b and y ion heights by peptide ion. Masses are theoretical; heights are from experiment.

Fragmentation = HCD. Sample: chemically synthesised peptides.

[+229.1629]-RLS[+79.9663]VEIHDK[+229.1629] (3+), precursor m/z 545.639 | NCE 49
(870.488 : 1) = y5
(741.446 : 4) = y4
(628.362 : 20) = y3
(499.355 : 6) = b2
(491.303 : 74) = y2
(447.736 : 2) = b5²⁺
(386.271 : 29) = b1
(376.276 : 100) = y1
(333.681 : 2) = b3²⁺
(314.684 : 28) = y3²⁺
(250.181 : 6) = b2²⁺
(193.639 : 45) = b1²⁺

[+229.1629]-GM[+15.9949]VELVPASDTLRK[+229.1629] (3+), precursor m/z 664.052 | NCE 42
(1457.853 : 2) = y11
(1328.810 : 4) = y10
(1215.726 : 7) = y9
(1116.657 : 62) = y8
(1019.605 : 5) = y7
(948.568 : 4) = y6
(874.491 : 4) = b6
(861.536 : 2) = y5
(778.964 : 3) = y12²⁺
(775.422 : 13) = b5
(746.509 : 17) = y4
(664.909 : 5) = y10²⁺
(662.338 : 26) = b4
(645.461 : 2) = y3
(608.367 : 11) = y9²⁺
(558.832 : 67) = y8²⁺
(533.295 : 13) = b3
(532.377 : 3) = y2
(510.306 : 2) = y7²⁺
(474.787 : 2) = y6²⁺
(434.227 : 14) = b2
(431.271 : 8) = y5²⁺
(376.276 : 71) = y1
(373.758 : 100) = y4²⁺
(323.234 : 9) = y3²⁺
(287.192 : 35) = b1
(266.692 : 4) = y2²⁺

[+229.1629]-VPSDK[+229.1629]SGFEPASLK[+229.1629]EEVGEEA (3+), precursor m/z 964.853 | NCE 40
(1487.779 : 6) = y12
(1405.773 : 3) = b9
(1390.726 : 1) = y11
(1319.689 : 5) = y10
(1282.660 : 2) = y20²⁺
(1276.730 : 2) = b8
(1232.657 : 2) = y9
(1133.104 : 2) = y17²⁺
(1119.573 : 7) = y8
(887.493 : 4) = b13²⁺
(830.951 : 3) = b12²⁺
(787.435 : 4) = b11²⁺
(751.916 : 3) = b10²⁺
(744.393 : 5) = y12²⁺
(703.390 : 14) = b9²⁺
(638.869 : 6) = b8²⁺
(628.350 : 25) = b4
(565.335 : 6) = b7²⁺
(536.824 : 3) = b6²⁺
(513.323 : 3) = b3
(493.308 : 3) = b5²⁺
(426.291 : 3) = b2
(329.239 : 100) = b1
(219.098 : 1) = y2

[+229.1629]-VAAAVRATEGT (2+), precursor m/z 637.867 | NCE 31
(946.495 : 65) = y10
(875.458 : 20) = y9
(804.421 : 11) = y8
(733.384 : 7) = y7
(641.418 : 28) = b5
(634.315 : 5) = y6
(578.338 : 30) = b10²⁺
(549.827 : 100) = b9²⁺
(542.350 : 28) = b4
(485.306 : 12) = b8²⁺
(471.313 : 21) = b3
(434.782 : 9) = b7²⁺
(407.177 : 3) = y4
(400.276 : 32) = b2
(399.263 : 40) = b6²⁺
(329.239 : 89) = b1
(306.130 : 4) = y3
(177.087 : 4) = y2
(120.066 : 4) = y1

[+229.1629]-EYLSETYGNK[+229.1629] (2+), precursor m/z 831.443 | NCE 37
(1303.673 : 37) = y9
(1286.610 : 15) = b9
(1140.610 : 34) = y8
(1115.546 : 13) = b7
(1027.526 : 64) = y7
(952.482 : 37) = b6
(940.494 : 16) = y6
(851.435 : 60) = b5
(811.451 : 36) = y5
(722.392 : 29) = b4
(710.403 : 41) = y4
(635.360 : 54) = b3
(547.340 : 63) = y3
(522.276 : 90) = b2
(376.276 : 35) = y1
(359.213 : 100) = b1

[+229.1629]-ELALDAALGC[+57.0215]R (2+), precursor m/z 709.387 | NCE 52
(842.482 : 6) = b6
(771.445 : 52) = b5
(762.356 : 1) = y7
(656.418 : 11) = b4
(647.329 : 22) = y6
(576.292 : 4) = y5
(543.334 : 53) = b3
(505.255 : 5) = y4
(472.297 : 48) = b2
(392.171 : 7) = y3
(359.213 : 100) = b1
(335.150 : 6) = y2
(175.119 : 42) = y1

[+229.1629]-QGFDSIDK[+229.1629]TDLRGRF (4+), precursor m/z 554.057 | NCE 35
(992.489 : 4) = b7
(783.414 : 43) = b10²⁺
(768.938 : 1) = y11²⁺
(764.378 : 4) = b5
(677.346 : 12) = b4
(675.377 : 1) = b8²⁺
(668.880 : 1) = y9²⁺
(631.347 : 2) = b13³⁺
(619.334 : 2) = y14³⁺
(562.319 : 2) = b3
(512.961 : 10) = y11³⁺
(415.250 : 4) = b2
(407.914 : 7) = y8³⁺
(379.209 : 3) = y3
(358.229 : 4) = b1
(324.701 : 100) = y5²⁺
(166.086 : 1) = y1
(120.081 : 4) = Imm-F

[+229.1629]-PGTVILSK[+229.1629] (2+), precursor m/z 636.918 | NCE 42
(946.613 : 9) = y7
(897.561 : 10) = b7
(889.592 : 7) = y6
(810.529 : 28) = b6
(788.544 : 15) = y5
(697.445 : 68) = b5
(689.476 : 49) = y4
(584.361 : 100) = b4
(576.392 : 75) = y3
(485.292 : 93) = b3
(463.308 : 82) = y2
(445.300 : 4) = y6²⁺
(384.244 : 36) = b2
(376.276 : 58) = y1

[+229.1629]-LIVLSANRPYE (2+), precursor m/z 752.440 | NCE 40
(1161.626 : 11) = y10
(1048.542 : 11) = y9
(949.474 : 9) = y8
(940.603 : 5) = b7
(836.390 : 8) = y7
(826.560 : 2) = b6
(755.523 : 10) = b5
(749.358 : 4) = y6
(678.321 : 1) = y5
(668.491 : 18) = b4
(597.382 : 1) = b9²⁺
(564.278 : 3) = y4
(555.407 : 33) = b3
(548.856 : 9) = b8²⁺
(456.338 : 42) = b2
(408.177 : 19) = y3
(343.254 : 100) = b1
(311.124 : 9) = y2
(148.060 : 2) = y1

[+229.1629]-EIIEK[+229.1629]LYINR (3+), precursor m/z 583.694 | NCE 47
(1277.778 : 2) = y8
(1164.694 : 4) = y7
(1035.651 : 2) = y6
(787.982 : 4) = b9²⁺
(714.424 : 28) = b4
(695.935 : 8) = y9²⁺
(678.393 : 14) = y5
(674.418 : 11) = b7²⁺
(639.393 : 7) = y8²⁺
(592.886 : 33) = b6²⁺
(585.381 : 34) = b3
(582.851 : 7) = y7²⁺
(565.309 : 15) = y4
(536.344 : 88) = b5²⁺
(518.329 : 8) = y6²⁺
(472.297 : 57) = b2
(402.246 : 11) = y3
(359.213 : 93) = b1
(289.162 : 16) = y2
(175.119 : 100) = y1